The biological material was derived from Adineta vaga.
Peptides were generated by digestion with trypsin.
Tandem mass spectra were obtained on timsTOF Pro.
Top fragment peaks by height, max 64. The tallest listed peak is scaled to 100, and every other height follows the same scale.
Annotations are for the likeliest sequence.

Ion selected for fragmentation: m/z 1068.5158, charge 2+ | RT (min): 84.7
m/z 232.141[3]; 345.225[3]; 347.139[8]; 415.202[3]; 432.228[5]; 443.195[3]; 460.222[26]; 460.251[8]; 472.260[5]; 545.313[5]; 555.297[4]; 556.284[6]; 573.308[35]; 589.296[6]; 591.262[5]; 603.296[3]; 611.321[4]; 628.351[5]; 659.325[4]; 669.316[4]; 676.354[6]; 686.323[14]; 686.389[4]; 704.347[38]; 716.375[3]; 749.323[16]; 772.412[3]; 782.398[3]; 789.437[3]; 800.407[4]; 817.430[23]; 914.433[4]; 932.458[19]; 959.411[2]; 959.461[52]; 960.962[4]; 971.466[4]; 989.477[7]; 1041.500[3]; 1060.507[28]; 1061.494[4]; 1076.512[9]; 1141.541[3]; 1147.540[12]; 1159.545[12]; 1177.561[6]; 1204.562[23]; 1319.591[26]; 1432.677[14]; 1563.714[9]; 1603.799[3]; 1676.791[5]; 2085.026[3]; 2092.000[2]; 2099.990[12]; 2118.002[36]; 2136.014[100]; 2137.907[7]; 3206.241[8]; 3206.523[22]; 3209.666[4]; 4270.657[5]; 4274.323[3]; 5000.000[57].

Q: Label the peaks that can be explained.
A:
- 232.141: y2
- 345.225: y3
- 460.251: y4
- 589.296: y5
- 749.323: y6
- 959.461: y8
- 1060.507: y9
- 1147.540: y10
- 1204.562: y11
- 1319.591: y12
- 1432.677: y13
- 1563.714: y14
- 960.962: y17++
- 347.139: b3
- 460.222: b4
- 573.308: b5
- 704.347: b6
- 817.430: b7
- 932.458: b8
- 989.477: b9
- 1076.512: b10
- 1177.561: b11
- 443.195: b4-NH3
- 555.297: b5-H2O
- 556.284: b5-NH3
- 800.407: b7-NH3
- 971.466: b9-H2O
- 1159.545: b11-H2O
- 432.228: a4
- 545.313: a5
- 676.354: a6
- 789.437: a7
- 2136.014: precursor
- 472.260: int NMLL

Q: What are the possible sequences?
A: TNMLLMLDGSTPIC(cam)EDIGR, secure